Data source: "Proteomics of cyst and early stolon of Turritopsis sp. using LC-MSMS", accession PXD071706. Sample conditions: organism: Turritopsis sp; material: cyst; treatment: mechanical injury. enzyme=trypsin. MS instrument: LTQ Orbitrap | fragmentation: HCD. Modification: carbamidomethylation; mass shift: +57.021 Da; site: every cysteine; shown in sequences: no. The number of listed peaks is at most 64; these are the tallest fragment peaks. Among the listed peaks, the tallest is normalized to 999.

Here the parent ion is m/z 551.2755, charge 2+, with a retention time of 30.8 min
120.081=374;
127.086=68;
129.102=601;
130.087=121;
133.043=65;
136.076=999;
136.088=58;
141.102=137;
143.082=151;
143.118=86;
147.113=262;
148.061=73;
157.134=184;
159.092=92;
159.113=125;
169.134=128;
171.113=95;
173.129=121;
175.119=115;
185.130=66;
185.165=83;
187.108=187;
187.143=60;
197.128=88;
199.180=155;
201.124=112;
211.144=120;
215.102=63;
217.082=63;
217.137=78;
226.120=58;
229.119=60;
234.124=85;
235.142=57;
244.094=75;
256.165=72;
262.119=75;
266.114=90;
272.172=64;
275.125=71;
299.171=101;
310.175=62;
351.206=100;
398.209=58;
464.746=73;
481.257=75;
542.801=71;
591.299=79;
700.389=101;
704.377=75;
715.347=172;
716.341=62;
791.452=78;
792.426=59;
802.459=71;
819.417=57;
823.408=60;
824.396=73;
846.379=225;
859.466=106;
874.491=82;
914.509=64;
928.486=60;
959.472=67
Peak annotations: y1 147.113; y2 310.175; y5 715.347; y6 846.379; y7 959.472; b2 143.082; b3 256.165; y1-H2O 129.102; y1-NH3 130.087; immonium Y 136.076
Potential peptides:
  AALMNQYYK - very high
Chemical formula: C50H76N12O14S | Share of listed intensity explained: 36% | Bond coverage: 5 of 8 | Precursor neutral mass: 1100.536 Da | Order not shown by the fragments: N5-Y7